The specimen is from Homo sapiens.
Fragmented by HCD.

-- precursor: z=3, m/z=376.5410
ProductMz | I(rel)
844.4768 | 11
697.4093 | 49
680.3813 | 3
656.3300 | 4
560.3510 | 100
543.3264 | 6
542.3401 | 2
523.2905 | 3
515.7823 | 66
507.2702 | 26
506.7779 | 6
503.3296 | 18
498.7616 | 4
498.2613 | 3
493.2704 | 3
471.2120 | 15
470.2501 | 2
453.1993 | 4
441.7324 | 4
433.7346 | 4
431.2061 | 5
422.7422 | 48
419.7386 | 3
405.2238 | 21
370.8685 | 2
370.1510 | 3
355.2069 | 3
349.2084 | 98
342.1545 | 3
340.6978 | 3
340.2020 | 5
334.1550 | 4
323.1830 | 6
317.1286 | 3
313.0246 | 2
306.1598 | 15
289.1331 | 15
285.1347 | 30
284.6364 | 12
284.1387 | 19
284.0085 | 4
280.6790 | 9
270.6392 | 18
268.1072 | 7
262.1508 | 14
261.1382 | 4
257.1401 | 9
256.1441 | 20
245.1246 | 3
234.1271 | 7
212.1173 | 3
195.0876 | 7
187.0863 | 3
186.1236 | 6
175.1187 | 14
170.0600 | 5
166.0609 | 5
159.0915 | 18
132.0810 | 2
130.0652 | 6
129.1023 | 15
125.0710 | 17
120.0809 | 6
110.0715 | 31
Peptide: PWFHGKLSR
Confidence: 0.70
Competing matches: PWFHGKISR (0.30)
I/L variants: identical fragment masses.
Peak labels for the first candidate: 110.07 -> H immonium, 120.08 -> F immonium, 159.09 -> W immonium, 175.12 -> y1, 186.12 -> internal-GK, 195.09 -> internal-HG, 245.12 -> y2-NH3, 256.14 -> a2, 257.14 -> internal-FH-CO, 262.15 -> y2, 280.68 -> y5^2+, 284.14 -> b2, 284.64 -> b4^2+, 285.13 -> internal-FH, 306.16 -> internal-WF-CO, 323.18 -> internal-HGK, 334.16 -> internal-WF, 340.20 -> y6-H2O^2+, 340.70 -> y6-NH3^2+, 342.15 -> internal-FHG, 349.21 -> y6^2+, 370.87 -> precursor-NH3^3+, 422.74 -> y7^2+, 431.21 -> b3, 433.73 -> b7^2+, 470.25 -> internal-FHGK, 471.21 -> internal-WFH, 503.33 -> y4, 506.78 -> y8-H2O^2+, 507.27 -> y8-NH3^2+, 515.78 -> y8^2+, 542.34 -> y5-H2O, 543.33 -> y5-NH3, 560.35 -> y5, 680.38 -> y6-NH3, 697.41 -> y6, 844.48 -> y7